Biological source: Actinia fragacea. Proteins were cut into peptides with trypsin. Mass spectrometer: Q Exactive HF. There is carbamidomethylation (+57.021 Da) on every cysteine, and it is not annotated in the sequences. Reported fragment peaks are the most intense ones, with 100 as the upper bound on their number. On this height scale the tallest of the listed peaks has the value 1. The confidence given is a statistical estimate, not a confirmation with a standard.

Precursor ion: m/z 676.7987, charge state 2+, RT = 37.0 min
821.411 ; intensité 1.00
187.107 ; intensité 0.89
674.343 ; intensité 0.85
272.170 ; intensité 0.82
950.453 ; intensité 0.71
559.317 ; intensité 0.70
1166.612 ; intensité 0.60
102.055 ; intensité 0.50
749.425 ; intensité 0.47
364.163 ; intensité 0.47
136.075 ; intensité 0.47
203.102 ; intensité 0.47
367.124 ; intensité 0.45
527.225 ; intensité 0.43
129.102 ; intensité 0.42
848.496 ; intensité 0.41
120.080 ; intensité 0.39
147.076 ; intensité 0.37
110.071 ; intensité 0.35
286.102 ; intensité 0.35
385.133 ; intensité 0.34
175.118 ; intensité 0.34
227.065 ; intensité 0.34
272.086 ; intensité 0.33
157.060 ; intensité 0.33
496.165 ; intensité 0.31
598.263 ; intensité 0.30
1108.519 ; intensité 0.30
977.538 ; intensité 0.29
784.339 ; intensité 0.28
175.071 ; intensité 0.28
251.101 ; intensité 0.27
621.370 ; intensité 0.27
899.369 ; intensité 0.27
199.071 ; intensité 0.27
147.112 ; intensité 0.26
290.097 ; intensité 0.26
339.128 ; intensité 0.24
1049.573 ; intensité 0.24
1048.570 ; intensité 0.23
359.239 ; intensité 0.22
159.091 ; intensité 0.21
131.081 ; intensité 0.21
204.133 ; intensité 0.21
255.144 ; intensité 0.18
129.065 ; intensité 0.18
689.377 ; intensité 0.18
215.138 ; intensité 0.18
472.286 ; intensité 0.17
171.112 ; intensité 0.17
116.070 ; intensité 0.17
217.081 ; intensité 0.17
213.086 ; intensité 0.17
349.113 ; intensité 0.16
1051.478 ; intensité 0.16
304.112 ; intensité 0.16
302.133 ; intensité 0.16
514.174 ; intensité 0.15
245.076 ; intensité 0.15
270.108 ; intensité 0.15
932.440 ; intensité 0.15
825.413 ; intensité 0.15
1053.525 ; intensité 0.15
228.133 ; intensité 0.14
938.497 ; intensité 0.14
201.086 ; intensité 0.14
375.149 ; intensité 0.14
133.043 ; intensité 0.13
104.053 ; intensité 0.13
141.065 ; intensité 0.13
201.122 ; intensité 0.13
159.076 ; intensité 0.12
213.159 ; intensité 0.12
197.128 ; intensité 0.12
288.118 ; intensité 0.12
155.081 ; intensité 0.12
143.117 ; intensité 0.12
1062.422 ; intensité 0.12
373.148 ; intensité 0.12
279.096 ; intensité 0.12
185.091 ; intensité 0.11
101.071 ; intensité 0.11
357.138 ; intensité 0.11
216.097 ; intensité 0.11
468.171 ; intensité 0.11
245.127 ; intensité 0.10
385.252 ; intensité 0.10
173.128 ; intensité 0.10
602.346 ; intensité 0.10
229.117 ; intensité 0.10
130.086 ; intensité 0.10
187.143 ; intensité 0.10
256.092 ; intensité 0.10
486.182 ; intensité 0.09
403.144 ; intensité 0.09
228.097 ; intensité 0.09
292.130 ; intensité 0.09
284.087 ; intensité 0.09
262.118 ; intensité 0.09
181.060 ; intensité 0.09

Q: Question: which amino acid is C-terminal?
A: That is arginine (R).

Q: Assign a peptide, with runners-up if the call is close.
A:
  EDGTEFDSSIPR, very strong

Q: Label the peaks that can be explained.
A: 175.118 [y1] | 272.170 [y2] | 385.252 [y3] | 472.286 [y4] | 559.317 [y5] | 674.343 [y6] | 821.411 [y7] | 950.453 [y8] | 1108.519 [y10] | 245.076 [b2] | 403.144 [b4] | 255.144 [y2-NH3] | 932.440 [y8-H2O] | 227.065 [b2-H2O] | 284.087 [b3-H2O] | 385.133 [b4-H2O] | 514.174 [b5-H2O] | 102.055 [a1] | 217.081 [a2] | 375.149 [a4] | 270.108 [int GTE-H2O] | 272.086 [int DSS-H2O] | 288.118 [int GTE] | 290.097 [int DSS] | 120.080 [F immonium]

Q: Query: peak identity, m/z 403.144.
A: The peak at m/z 403.144 is assigned to b4, which represents the first 4 residues (EDGT), charge 1+.

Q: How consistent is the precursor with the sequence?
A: Calculation gives m/z 676.8019, hence an error of -4.7 ppm.

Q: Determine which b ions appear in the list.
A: b2 and b4.

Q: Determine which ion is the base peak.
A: At m/z 821.411: y7, corresponding to the last 7 residues (FDSSIPR), charge 1+.